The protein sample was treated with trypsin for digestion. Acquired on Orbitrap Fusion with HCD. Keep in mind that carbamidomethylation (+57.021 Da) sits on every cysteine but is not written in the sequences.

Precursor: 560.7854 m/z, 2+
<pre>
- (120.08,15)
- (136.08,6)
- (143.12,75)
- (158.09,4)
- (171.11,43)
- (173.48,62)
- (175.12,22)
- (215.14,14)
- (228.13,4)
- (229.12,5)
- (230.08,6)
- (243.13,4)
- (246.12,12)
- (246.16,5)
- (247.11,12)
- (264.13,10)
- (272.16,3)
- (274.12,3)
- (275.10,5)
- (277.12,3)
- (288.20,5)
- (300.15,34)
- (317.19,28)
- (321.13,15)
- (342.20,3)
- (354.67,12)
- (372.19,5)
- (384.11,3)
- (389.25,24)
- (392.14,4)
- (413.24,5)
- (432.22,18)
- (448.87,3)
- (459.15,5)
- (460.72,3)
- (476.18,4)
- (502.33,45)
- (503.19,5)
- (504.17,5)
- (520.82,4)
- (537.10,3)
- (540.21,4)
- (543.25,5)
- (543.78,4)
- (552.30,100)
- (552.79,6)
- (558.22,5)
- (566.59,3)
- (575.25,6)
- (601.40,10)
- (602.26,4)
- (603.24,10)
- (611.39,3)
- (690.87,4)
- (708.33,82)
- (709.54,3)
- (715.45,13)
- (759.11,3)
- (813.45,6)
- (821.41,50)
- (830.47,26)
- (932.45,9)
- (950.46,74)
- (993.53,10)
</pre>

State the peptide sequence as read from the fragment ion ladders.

For precursor m/z 560.7854 and charge 2+: neutral mass 1119.556 Da.

y ladder, read from the C-terminal end, beginning with water plus a proton (19.018):
y1 175.12: +156.10 = R
y2 246.16: +71.04 = A
y3 317.19: +71.03 = A
y4 432.22: +115.03 = D
y6 708.33: +276.11 = a gap that could be E + F
y7 821.41: +113.08 = L/I
y8 950.46: +129.05 = E
From: last y ion; to: whole peptide (MH+); difference: 170.10 = a gap that could be A + V, or G + L/I

b series, N-terminal end first, starting from the mass of a proton (1.007):
b2 171.11: +170.10 = a gap that could be A + V, or G + L/I
b3 300.15: +129.04 = E
b4 413.24: +113.09 = L/I

What the steps support is <170.10>EL<276.11>DAAR; they leave the rest open. L = Leu or Ile.

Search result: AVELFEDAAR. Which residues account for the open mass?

170.10 Da is AV, whose residues add up to 170.106.
276.11 Da is FE, whose residues add up to 276.111.
Its calculated mass is 1119.556 Da, and the precursor gives 1119.556.

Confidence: almost certain, 99%
Fragment matches: 708.33 = y6, 143.12 = a2, 950.46 = y8, 821.41 = y7, 171.11 = b2, 300.15 = b3, 317.19 = y3, 175.12 = y1, 432.22 = y4, 120.08 = F immonium, 215.14 = int. EL-CO, 354.67 = y6++, 932.45 = y8-H2O, 413.24 = b4, 246.16 = y2, 543.25 = y5-H2O, 229.12 = int. VE, 158.09 = y1-NH3, 243.13 = int. EL, 392.14 = int. FED, 342.20 = int. VEL, 272.16 = a3, 277.12 = int. FE